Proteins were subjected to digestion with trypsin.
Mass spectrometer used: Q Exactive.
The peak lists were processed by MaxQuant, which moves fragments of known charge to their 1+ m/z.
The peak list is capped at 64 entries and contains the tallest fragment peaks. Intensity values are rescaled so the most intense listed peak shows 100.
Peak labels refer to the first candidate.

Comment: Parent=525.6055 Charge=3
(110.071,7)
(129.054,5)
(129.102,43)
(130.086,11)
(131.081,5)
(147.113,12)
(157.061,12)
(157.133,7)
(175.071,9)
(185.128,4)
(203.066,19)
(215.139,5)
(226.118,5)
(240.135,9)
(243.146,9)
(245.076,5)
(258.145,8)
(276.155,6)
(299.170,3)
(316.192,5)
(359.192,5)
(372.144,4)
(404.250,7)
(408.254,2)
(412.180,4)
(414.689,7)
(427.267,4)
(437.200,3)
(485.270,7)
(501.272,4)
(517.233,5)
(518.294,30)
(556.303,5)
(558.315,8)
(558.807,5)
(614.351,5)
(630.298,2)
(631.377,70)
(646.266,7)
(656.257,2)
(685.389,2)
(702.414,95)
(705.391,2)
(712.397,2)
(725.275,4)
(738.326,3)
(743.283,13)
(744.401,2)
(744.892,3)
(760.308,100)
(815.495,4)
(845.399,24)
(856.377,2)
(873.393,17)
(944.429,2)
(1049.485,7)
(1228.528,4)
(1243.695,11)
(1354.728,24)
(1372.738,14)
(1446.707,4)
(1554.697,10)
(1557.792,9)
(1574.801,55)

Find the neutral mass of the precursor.
1573.795 Da [(m/z − 1.00728) × 3].

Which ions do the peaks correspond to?
147.113 y1 +K, 276.155 y2 +E, 404.250 y3 +K, 518.294 y4 +N, 631.377 y5 +L, 316.192 y5^2, 702.414 y6 +A, 815.495 y7 +I, 408.254 y7^2, 1243.695 y11, 1372.738 y12 +E, 203.066 b2 +SD, 646.266 b6, 760.308 b7 +N, 873.393 b8 +I, 437.200 b8^2, 944.429 b9 +A, 129.102 y1-H2O, 130.086 y1-NH3, 258.145 y2-H2O, 614.351 y5-NH3, 685.389 y6-NH3, 1354.728 y12-H2O, 743.283 b7-NH3, 372.144 b7-NH3^2, 175.071 a2, 845.399 a8, 1574.801 p, 157.133 int(IA-CO), 185.128 int(IA), 243.146 int(NK), 245.076 int(DE), 299.170 int(NIA), 427.267 int(ALNK), 485.270 int(LNKE)

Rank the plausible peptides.
SDEKGENIALNKEK
Match confidence: 99%